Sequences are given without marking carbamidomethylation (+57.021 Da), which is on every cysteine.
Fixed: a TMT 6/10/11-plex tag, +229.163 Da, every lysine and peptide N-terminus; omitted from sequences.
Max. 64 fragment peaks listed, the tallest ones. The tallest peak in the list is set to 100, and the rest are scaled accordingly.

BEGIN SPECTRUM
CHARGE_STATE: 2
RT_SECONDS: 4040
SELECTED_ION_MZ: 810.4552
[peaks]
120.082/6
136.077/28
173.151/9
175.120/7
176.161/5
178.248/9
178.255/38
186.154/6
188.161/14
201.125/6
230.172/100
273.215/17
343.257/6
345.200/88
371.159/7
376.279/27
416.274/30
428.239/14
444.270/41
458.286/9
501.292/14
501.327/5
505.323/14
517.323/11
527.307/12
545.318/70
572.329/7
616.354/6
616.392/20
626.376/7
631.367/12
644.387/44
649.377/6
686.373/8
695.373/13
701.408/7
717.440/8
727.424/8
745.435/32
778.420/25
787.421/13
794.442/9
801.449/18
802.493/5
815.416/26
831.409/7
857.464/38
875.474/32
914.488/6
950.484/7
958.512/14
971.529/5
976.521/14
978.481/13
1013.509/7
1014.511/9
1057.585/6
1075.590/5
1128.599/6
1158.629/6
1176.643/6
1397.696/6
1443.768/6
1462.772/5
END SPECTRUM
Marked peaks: nothing assigned
First choice: unidentified
Measured neutral mass: 1618.896 Da

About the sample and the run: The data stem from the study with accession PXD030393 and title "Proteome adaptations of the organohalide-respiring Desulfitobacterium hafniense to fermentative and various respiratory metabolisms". Organism: Desulfitobacterium hafniense DCB-2. Sample details: strain: DCB-2; material: cells; extract: OFF-Gel peptide fraction; fraction: 01. Enzymatic digestion was performed using trypsin. Tandem mass spectra were obtained on Orbitrap Fusion Lumos by means of HCD fragmentation.